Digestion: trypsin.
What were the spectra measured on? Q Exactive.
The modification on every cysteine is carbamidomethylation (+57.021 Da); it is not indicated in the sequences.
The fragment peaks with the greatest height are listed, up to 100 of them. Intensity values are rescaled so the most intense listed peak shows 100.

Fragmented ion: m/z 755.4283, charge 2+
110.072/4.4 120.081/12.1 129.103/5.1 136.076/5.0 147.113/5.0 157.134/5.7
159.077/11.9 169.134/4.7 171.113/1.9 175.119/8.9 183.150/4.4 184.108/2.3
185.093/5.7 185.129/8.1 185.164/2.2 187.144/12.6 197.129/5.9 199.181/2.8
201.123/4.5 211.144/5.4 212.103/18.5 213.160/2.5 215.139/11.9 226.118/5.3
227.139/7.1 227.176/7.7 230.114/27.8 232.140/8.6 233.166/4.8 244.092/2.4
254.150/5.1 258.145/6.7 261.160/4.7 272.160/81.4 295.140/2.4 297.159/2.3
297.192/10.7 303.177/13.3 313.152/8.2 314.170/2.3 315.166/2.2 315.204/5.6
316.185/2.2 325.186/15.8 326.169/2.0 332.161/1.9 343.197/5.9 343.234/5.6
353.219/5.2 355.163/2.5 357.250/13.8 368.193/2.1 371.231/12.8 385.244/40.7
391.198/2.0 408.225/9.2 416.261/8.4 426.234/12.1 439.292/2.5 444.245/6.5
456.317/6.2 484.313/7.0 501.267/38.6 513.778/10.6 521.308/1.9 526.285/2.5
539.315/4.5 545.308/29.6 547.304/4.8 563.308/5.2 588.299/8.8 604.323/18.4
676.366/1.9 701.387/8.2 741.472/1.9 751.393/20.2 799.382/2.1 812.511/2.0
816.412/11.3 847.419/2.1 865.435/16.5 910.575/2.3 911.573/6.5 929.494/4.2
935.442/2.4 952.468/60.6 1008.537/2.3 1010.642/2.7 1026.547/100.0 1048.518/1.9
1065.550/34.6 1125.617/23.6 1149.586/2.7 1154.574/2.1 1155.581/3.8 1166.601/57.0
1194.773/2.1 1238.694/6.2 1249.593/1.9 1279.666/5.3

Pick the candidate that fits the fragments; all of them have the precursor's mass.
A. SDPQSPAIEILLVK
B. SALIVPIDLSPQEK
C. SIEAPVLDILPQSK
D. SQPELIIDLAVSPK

The answer is SALIVPIDLSPQEK, option B. Counting the matched b and y ions gives 1 for A, 15 for B, 2 for C and 2 for D.

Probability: 99%
Peak identities: y1-H2O (129.103), y1 (147.113), b2 (159.077), b3-H2O (254.150), y2-H2O (258.145), b3 (272.160), internal-SPQ-H2O (295.140), internal-SPQ (313.152), internal-PID (326.169), internal-PQE (355.163), a4 (357.250), b4 (385.244), internal-LSPQ (426.234), a5 (456.317), b5 (484.313), y4 (501.267), y9++ (513.778), internal-PIDLS (526.285), y10++ (563.308), y5 (588.299), y6 (701.387), y7-NH3 (799.382), y7 (816.412), y8 (929.494), y9-H2O (1008.537), y9 (1026.547), y10 (1125.617), y11 (1238.694)
Probably mixed in: GATITLSNFGMIAGR, charge 2, m/z 754.90; its peaks: y1 (175.119), b3 (230.114), y2 (232.140), y3 (303.177), b4 (343.197), y4 (416.261), b5 (444.245), y5 (547.304), y6 (604.323), y7 (751.393), y8 (865.435), y9 (952.468), y10 (1065.550), y11 (1166.601)